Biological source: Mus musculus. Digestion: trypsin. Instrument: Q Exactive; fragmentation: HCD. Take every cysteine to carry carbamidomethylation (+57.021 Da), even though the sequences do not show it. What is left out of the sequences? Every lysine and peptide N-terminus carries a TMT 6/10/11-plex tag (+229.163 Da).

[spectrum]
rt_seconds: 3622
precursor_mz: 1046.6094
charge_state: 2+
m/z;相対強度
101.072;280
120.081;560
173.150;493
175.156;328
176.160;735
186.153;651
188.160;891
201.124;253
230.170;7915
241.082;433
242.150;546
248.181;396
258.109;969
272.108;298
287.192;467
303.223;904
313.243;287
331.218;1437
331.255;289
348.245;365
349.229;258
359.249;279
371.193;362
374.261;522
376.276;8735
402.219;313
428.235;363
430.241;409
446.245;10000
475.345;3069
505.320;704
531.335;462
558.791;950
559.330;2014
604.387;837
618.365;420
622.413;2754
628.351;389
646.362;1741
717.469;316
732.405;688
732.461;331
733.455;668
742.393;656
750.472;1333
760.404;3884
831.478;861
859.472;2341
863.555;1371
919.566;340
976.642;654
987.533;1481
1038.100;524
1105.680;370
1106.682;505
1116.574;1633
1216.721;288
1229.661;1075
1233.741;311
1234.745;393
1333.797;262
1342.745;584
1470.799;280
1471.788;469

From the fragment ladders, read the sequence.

Taking the precursor at m/z 1046.6094 with its charge of 2+, we get a neutral mass of 2091.204 Da.

Here is the y series, read from the C-terminus and starting from water plus a proton (19.018):
y1 376.276: +357.258 = K(+229.16)
y2 475.345: +99.069 = V
y3 622.413: +147.068 = F
y4 750.472: +128.059 = Q
y5 863.555: +113.083 = L/I
y6 976.642: +113.087 = L/I
y7 1105.680: +129.038 = E
y8 1233.741: +128.061 = Q
From the final y ion to the full peptide (MH+): 858.47 = a stretch that the mass alone does not identify

b ions: N-terminus first, starting mass one proton (1.007):
b1 331.218: +330.211 = T with the terminal +229.16
b2 446.245: +115.027 = D
b3 559.330: +113.085 = L/I
b4 646.362: +87.032 = S
b5 760.404: +114.042 = N
b6 859.472: +99.068 = V
b7 987.533: +128.061 = Q
b8 1116.574: +129.041 = E
b9 1229.661: +113.087 = L/I
b10 1342.745: +113.084 = L/I
b11 1470.799: +128.054 = Q
From the last b ion to the whole peptide (MH+ - H2O): 603.40 = a stretch that the mass alone does not identify

Match: TDLSNVQELLQFVK, calculated mass 2091.198 Da. Caveat: nothing in these steps tells L from I.

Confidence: firm
Annotated peaks:
101.072 Q immonium
120.081 F immonium
201.124 int(LS)
230.170 whole tag
242.150 int(LQ)
258.109 int(QE)
303.223 a1
331.218 b1
359.249 y1-NH3
371.193 int(QEL)
376.276 y1
428.235 b2-H2O
446.245 b2
475.345 y2
531.335 a3
559.330 b3
618.365 a4
622.413 y3
628.351 b4-H2O
646.362 b4
732.405 a5
732.461 y4-H2O
742.393 b5-H2O
750.472 y4
760.404 b5
831.478 a6
859.472 b6
863.555 y5
976.642 y6
987.533 b7
1038.100 p-NH3^2+
1105.680 y7
1106.682 y7 M+1
1116.574 b8
1216.721 y8-NH3
1229.661 b9
1233.741 y8
1234.745 y8 M+1
1342.745 b10
1470.799 b11